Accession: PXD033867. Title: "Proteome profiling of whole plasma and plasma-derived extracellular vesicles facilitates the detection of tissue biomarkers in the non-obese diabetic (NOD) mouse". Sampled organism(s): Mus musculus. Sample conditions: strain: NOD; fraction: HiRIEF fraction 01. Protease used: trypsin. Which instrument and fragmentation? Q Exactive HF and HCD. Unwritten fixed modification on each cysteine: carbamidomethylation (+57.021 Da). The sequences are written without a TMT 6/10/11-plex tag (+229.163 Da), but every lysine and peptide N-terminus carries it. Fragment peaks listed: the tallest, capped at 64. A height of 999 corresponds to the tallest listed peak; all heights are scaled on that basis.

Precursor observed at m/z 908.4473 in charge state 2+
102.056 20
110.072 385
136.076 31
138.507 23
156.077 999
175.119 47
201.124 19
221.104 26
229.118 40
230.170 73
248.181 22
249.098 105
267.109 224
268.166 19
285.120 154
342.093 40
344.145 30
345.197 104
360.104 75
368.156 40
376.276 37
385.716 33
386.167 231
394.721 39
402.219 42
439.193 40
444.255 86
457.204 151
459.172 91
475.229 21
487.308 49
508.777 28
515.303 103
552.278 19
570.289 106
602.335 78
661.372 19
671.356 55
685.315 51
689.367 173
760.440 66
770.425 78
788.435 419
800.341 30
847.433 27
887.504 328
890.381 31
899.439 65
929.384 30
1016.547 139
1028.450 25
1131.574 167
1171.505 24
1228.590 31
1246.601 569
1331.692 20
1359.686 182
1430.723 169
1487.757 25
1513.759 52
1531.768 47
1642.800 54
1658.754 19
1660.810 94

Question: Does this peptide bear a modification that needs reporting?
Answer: The answer is no.

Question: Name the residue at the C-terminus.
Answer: It is histidine (H).

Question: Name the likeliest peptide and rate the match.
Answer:
1. DGLSSVVEDDLATEH (99%)

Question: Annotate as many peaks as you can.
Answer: 102.056 (Imm-E) | 110.072 (Imm-H) | 156.077 (y1) | 201.124 (internal LS) | 229.118 (internal VE) | 230.170 (intact tag) | 267.109 (y2-H2O) | 285.120 (y2) | 342.093 (internal EDD-H2O) | 344.145 (internal VED) | 345.197 (b1) | 360.104 (internal EDD) | 368.156 (y3-H2O) | 386.167 (y3) | 402.219 (b2) | 439.193 (y4-H2O) | 457.204 (y4) | 459.172 (internal VEDD) | 487.308 (a3) | 515.303 (b3) | 552.278 (y5-H2O) | 570.289 (y5) | 602.335 (b4) | 661.372 (a5) | 671.356 (b5-H2O) | 685.315 (y6) | 689.367 (b5) | 760.440 (a6) | 770.425 (b6-H2O) | 788.435 (b6) | 800.341 (y7) | 887.504 (b7) | 899.439 (parent-H2O 2+) | 929.384 (y8) | 1016.547 (b8) | 1028.450 (y9) | 1131.574 (b9) | 1228.590 (b10-H2O) | 1246.601 (b10) | 1331.692 (a11) | 1359.686 (b11) | 1430.723 (b12) | 1513.759 (b13-H2O) | 1531.768 (b13) | 1642.800 (b14-H2O) | 1660.810 (b14)